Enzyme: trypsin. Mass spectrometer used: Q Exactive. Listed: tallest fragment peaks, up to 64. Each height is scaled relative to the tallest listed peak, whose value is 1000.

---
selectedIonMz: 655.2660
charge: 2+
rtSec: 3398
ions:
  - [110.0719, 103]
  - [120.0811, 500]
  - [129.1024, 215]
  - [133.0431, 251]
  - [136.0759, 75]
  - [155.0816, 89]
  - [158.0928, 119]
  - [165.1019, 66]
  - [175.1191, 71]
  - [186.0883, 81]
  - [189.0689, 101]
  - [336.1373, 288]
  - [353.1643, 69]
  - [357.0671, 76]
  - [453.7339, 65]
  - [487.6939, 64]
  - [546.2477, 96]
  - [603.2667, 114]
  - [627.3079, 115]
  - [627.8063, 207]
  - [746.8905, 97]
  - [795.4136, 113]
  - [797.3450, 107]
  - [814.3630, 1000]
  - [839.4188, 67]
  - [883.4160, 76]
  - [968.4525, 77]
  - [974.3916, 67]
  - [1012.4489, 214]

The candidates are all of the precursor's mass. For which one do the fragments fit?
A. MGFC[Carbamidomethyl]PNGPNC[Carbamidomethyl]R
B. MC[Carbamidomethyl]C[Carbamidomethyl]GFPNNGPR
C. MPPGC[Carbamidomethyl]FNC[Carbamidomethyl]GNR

Choose A, MGFC[Carbamidomethyl]PNGPNC[Carbamidomethyl]R.

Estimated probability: 99%
Peak assignments: 120.08 = F immonium, 133.04 = C(cam) immonium, 155.08 = int(GP), 158.09 = y1-NH3, 175.12 = y1, 189.07 = b2, 336.14 = b3, 546.25 = y4, 603.27 = y5, 814.36 = y7, 974.39 = y8